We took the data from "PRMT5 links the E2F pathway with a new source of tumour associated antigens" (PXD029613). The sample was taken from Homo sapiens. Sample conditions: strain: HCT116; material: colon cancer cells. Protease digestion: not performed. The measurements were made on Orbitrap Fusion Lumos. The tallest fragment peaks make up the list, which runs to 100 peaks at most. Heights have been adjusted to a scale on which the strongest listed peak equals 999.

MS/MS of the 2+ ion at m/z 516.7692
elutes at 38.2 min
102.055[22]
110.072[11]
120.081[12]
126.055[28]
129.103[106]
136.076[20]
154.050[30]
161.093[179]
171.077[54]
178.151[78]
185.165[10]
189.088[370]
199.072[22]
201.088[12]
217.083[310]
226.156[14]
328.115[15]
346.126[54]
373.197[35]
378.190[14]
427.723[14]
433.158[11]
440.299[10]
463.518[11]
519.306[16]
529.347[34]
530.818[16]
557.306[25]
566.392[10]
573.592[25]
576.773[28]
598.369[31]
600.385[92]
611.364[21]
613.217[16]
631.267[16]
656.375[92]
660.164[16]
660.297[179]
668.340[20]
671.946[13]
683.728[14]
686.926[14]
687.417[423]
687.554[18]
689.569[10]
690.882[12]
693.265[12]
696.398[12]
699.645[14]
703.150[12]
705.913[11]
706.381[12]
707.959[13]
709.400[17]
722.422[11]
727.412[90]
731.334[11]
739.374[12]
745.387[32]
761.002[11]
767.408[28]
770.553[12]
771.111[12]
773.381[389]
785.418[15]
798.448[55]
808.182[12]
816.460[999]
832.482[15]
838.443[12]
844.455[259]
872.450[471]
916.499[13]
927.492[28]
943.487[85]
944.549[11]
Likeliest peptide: SEESARLVAA
P(correct): 99%
Molecular formula: C42H73N13O17
Monoisotopic mass: 1031.5247 Da
Precursor error: -0.9 ppm
Intensity explained: 77%
Cleavages seen: 8 of 9
Species: Homo sapiens
Measured neutral mass: 1031.524 Da
Order taken from the database: S1-E2
Assigned peaks: immonium E at 102.055; y2+ at 161.093; a2+ at 189.088; b2-H2O+ at 199.072; b2+ at 217.083; b3-H2O+ at 328.115; b3+ at 346.126; b7-H2O++ at 378.190; b8-H2O++ at 427.723; b4+ at 433.158; internal ARLV at 440.299; y5+ at 529.347; y6+ at 600.385; b6+ at 660.297; y7+ at 687.417; a7+ at 745.387; b7+ at 773.381; y8-H2O+ at 798.448; y8+ at 816.460; a8+ at 844.455; b8+ at 872.450; y9-H2O+ at 927.492; b9+ at 943.487